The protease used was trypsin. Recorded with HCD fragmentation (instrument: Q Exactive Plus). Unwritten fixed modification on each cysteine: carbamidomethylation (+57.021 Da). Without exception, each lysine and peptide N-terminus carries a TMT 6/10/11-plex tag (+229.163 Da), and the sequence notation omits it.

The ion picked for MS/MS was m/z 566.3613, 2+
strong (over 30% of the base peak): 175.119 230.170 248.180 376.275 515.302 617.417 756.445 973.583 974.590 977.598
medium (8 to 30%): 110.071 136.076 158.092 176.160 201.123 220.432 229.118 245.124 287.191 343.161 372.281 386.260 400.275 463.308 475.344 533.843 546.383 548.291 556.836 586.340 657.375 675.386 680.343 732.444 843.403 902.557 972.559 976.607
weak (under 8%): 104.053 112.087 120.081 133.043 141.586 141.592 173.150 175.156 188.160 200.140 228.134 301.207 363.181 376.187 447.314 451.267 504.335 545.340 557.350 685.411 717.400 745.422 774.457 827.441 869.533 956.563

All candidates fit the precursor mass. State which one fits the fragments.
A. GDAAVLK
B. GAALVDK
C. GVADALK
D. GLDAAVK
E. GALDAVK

Candidate D.

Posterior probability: 0.99
Fragment assignments: 376.275 is y1, 475.344 is y2, 546.383 is y3, 617.417 is y4, 732.444 is y5, 287.191 is b1, 400.275 is b2, 515.302 is b3, 586.340 is b4, 657.375 is b5, 756.445 is b6, 372.281 is a2, 557.350 is precursor-H2O 2+, 230.170 is whole tag